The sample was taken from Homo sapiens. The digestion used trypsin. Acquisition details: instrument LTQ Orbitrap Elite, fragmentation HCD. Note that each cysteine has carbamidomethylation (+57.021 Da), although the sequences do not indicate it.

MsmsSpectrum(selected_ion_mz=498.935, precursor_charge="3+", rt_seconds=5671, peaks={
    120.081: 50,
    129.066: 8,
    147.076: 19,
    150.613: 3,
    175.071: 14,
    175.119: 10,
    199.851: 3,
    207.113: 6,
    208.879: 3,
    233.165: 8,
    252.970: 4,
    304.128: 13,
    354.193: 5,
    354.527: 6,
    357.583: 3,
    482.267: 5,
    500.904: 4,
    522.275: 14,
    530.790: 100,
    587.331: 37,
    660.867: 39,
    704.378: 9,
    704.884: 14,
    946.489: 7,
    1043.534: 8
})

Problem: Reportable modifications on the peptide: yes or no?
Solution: Modifications to report: none.

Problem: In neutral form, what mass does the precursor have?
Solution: It comes to 1493.783 Da, via (m/z − 1.00728) × 3.

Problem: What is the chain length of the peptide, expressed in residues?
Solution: A total of 12 residues.

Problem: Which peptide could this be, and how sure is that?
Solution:
  SSFLPWIRTTMR, 0.99

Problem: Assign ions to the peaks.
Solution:
120.081,imm F
147.076,a2
175.071,b2
175.119,y1
304.128,b3-H2O
482.267,y7^2+
522.275,y8-NH3^2+
530.790,y8^2+
587.331,y9^2+
660.867,y10^2+
704.378,y11^2+
704.884,y11^2+ M+1
946.489,y7-NH3
1043.534,y8-NH3

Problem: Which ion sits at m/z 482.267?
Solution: You are looking at y7^2+ at m/z 482.267, which corresponds to the last 7 residues (WIRTTMR), charge 2+.

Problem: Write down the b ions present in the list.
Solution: b2.

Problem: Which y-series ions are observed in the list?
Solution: y1, y7, y8, y9, y10 and y11.